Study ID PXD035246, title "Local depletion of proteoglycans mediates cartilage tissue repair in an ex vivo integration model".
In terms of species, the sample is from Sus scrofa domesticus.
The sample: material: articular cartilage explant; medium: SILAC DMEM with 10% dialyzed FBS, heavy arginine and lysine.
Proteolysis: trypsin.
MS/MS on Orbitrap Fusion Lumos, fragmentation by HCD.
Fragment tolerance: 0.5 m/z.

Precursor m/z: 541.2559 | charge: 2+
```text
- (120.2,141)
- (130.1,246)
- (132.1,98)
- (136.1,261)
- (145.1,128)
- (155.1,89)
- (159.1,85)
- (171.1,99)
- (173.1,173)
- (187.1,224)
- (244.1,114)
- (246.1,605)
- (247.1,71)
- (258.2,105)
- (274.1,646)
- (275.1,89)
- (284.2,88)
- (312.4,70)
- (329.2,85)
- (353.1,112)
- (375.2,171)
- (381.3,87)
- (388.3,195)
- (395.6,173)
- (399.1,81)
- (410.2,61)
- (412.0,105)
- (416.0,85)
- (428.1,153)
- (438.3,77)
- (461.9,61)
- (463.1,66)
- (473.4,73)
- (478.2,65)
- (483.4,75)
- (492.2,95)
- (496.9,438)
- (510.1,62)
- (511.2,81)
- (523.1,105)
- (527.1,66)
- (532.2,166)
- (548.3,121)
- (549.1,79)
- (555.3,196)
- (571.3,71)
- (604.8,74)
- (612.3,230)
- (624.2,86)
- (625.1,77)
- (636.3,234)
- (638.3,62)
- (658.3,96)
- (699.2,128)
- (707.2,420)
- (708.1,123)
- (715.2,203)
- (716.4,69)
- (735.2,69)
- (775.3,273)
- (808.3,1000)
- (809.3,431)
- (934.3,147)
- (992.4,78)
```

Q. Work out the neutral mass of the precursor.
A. The value is 1080.497 Da, the product of (m/z − 1.00728) and 2.

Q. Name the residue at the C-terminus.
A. Lysine [K].

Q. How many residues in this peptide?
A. Peptide length = 10 residues.

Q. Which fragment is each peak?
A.
155.1 → y1
636.3 → y6
808.3 → y8
274.1 → b2
428.1 → b4-18
246.1 → a2
375.2 → b3 or y3
707.2 → y7 or b7
136.1 → imm Y
159.1 → imm W
809.3 → y8 M+1

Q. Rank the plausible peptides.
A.
  SWTASSSYGK(+8), 99%

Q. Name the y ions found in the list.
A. y1, y6 and y8.